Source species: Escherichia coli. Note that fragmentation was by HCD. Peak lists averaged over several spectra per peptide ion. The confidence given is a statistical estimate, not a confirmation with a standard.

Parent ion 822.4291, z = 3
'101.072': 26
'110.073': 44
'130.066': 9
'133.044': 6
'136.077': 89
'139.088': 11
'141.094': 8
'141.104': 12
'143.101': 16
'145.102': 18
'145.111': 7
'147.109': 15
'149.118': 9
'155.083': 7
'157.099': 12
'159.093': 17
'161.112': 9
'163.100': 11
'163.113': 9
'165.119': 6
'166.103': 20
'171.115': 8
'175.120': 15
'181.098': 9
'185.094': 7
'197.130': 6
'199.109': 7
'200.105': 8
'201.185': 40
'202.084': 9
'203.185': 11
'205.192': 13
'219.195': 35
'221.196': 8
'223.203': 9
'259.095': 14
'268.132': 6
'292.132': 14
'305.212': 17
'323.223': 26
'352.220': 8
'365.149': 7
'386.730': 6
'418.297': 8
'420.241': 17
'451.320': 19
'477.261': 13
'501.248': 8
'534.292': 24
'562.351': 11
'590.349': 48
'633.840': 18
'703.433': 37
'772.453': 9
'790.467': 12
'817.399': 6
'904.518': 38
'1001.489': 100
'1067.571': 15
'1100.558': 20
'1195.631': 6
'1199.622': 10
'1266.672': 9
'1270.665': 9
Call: (+304.21)-DGIISNYQAVVPSTWNSGPR
Confidence in the match: very strong, 99%
Close rivals: none in contention
PTMs: an iTRAQ 8-plex tag on the N-terminus
Chemical formula: C102[13C]7H169N30[15N]O34
Monoisotopic mass: 2464.2653 Da
Share of listed intensity explained: 56%
Bond coverage: 13 of 19
From protein: Hydrogenase-2 large chain (hybC, P0ACE0)
Residues whose order the peaks leave open: P12-S13, T14-P19
Interpreted peaks: [(175.120, "y1 +R"), (817.399, "y7"), (1001.489, "y9 +PS"), (501.248, "y9^2"), (1100.558, "y10 +V"), (1199.622, "y11 +V"), (1270.665, "y12 +A"), (420.241, "b1 +(+304.21)-D"), (477.261, "b2 +G"), (590.349, "b3 +I"), (703.433, "b4 +I"), (790.467, "b5 +S"), (904.518, "b6 +N"), (1067.571, "b7 +Y"), (1195.631, "b8 +Q"), (1266.672, "b9 +A"), (200.105, "y4-17^2"), (772.453, "b5-18"), (562.351, "a3"), (155.083, "internal GP"), (157.099, "internal PS-28"), (171.115, "internal GI"), (185.094, "internal PS"), (197.130, "internal VP"), (202.084, "internal SN"), (292.132, "internal YQ"), (365.149, "internal SNY"), (101.072, "Q immonium"), (136.077, "Y immonium"), (159.093, "W immonium"), (305.212, "whole tag")]